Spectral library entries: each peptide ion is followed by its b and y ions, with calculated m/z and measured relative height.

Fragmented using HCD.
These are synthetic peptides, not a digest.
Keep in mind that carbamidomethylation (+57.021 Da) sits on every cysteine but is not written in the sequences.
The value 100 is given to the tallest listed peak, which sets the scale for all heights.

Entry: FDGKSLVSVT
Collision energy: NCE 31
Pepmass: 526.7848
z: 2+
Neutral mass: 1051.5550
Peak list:
120.066 ... 100 y1;
219.134 ... 25 y2;
263.103 ... 20 b2;
320.124 ... 5 b3;
374.205 ... 6 b7++;
448.219 ... 11 b4;
535.251 ... 14 b5;
648.335 ... 22 b6;
747.404 ... 30 b7;
790.467 ... 10 y8;
834.436 ... 71 b8;
905.494 ... 9 y9;
933.504 ... 7 b9
END

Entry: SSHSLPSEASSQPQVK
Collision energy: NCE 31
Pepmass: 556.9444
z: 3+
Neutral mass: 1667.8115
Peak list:
147.113 ... 9 y1;
175.071 ... 3 b2;
246.181 ... 8 y2;
305.153 ... 4 b6++;
312.130 ... 7 b3;
348.669 ... 4 b7++;
374.240 ... 1 y3;
387.211 ... 1 y7++;
399.162 ... 10 b4;
413.190 ... 9 b8++;
448.709 ... 10 b9++;
471.293 ... 100 y4;
492.225 ... 4 b10++;
512.246 ... 35 b5;
599.351 ... 9 y5;
609.299 ... 6 b6;
686.383 ... 33 y6;
696.331 ... 9 b7;
773.415 ... 51 y7;
825.374 ... 26 b8;
844.452 ... 25 y8;
896.411 ... 12 b9;
973.495 ... 4 y9;
983.443 ... 1 b10;
1060.527 ... 1 y10;
1198.533 ... 1 b12
END

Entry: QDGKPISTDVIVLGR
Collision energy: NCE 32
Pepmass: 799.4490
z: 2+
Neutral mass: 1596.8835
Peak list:
175.119 ... 4 y1;
232.140 ... 4 y2;
244.093 ... 10 b2;
301.114 ... 6 b3;
345.224 ... 4 y3;
429.209 ... 5 b4;
444.293 ... 4 y4;
526.262 ... 1 b5;
557.377 ... 3 y5;
585.348 ... 8 y11++;
649.396 ... 3 y12++;
656.445 ... 10 y6;
677.906 ... 4 y13++;
735.420 ... 2 y14++;
771.472 ... 4 y7;
872.520 ... 6 y8;
959.552 ... 22 y9;
1072.636 ... 5 y10;
1169.689 ... 100 y11;
1354.805 ... 2 y13
END

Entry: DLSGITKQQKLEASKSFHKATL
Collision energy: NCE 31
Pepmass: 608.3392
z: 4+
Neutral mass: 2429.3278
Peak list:
132.102 ... 5 y1;
229.118 ... 19 b2;
233.150 ... 6 y2;
316.150 ... 3 b3;
373.172 ... 4 b4;
402.224 ... 3 y7++;
422.232 ... 6 b8++;
432.282 ... 4 y4;
466.272 ... 1 y8++;
487.280 ... 2 y13+++;
509.788 ... 2 y9++;
545.306 ... 6 y10++;
569.341 ... 5 y5;
606.851 ... 2 b11++;
609.828 ... 6 y11++;
615.351 ... 6 y16+++;
649.034 ... 20 y17+++;
666.370 ... 6 y12++;
686.728 ... 4 y18+++;
705.736 ... 30 y19+++;
716.409 ... 3 y6;
730.417 ... 4 y13++;
733.402 ... 2 b20+++;
734.746 ... 100 y20+++;
767.085 ... 5 b21+++;
794.446 ... 5 y14++;
803.441 ... 7 y7;
858.476 ... 5 y15++;
922.523 ... 4 y16++;
931.536 ... 2 y8;
973.047 ... 6 y17++
END

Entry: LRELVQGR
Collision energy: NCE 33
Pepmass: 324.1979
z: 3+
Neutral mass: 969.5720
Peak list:
175.119 ... 52 y1;
200.121 ... 5 b3++;
232.140 ... 46 y2;
270.192 ... 29 b2;
360.199 ... 100 y3;
399.235 ... 100 b3;
429.251 ... 3 y7++;
459.267 ... 13 y4;
512.319 ... 78 b4;
572.352 ... 2 y5;
611.388 ... 7 b5
END

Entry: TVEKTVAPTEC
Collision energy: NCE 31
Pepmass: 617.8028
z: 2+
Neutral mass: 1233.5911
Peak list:
179.048 ... 100 y1;
201.123 ... 32 b2;
308.091 ... 23 y2;
330.166 ... 7 b3;
409.139 ... 7 y3;
458.261 ... 9 b4;
506.192 ... 80 y4;
559.309 ... 9 b5;
577.229 ... 28 y5;
658.377 ... 13 b6;
729.414 ... 39 b7;
826.467 ... 3 b8;
905.440 ... 5 y8;
927.515 ... 9 b9;
1034.482 ... 21 y9;
1056.557 ... 13 b10
END

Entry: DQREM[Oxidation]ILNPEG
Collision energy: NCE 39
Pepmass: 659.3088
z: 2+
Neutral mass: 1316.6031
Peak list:
205.082 ... 9 y2;
244.093 ... 4 b2;
302.135 ... 100 y3;
338.640 ... 10 b5++;
395.182 ... 2 b6++;
400.194 ... 6 b3;
416.178 ... 4 y4;
529.237 ... 7 b4;
557.271 ... 1 b9++;
676.272 ... 24 b5;
789.356 ... 22 b6;
902.440 ... 13 b7;
1016.483 ... 24 b8
END

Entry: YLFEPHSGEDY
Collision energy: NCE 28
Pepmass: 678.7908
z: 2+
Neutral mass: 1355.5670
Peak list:
182.081 ... 9 y1;
277.155 ... 58 b2;
297.108 ... 7 y2;
424.223 ... 7 b3;
540.717 ... 6 y9++;
553.266 ... 3 b4;
570.204 ... 4 y5;
588.254 ... 1 b10++;
597.259 ... 2 y10++;
707.263 ... 16 y6;
804.316 ... 100 y7;
933.358 ... 16 y8;
1060.473 ... 3 b9;
1080.427 ... 98 y9;
1175.500 ... 6 b10;
1193.511 ... 12 y10
END

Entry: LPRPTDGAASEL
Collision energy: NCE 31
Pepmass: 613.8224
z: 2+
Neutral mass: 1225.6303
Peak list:
132.102 ... 22 y1;
261.145 ... 8 y2;
348.177 ... 14 y3;
367.245 ... 11 b3;
369.201 ... 10 b7++;
404.719 ... 28 b8++;
440.238 ... 25 b9++;
483.754 ... 14 b10++;
548.275 ... 6 b11++;
557.280 ... 3 y11++;
565.346 ... 3 b5;
680.373 ... 30 b6;
737.394 ... 23 b7;
808.431 ... 83 b8;
860.400 ... 2 y9;
879.468 ... 100 b9;
966.500 ... 59 b10;
1016.501 ... 3 y10;
1095.543 ... 37 b11;
1113.553 ... 4 y11
END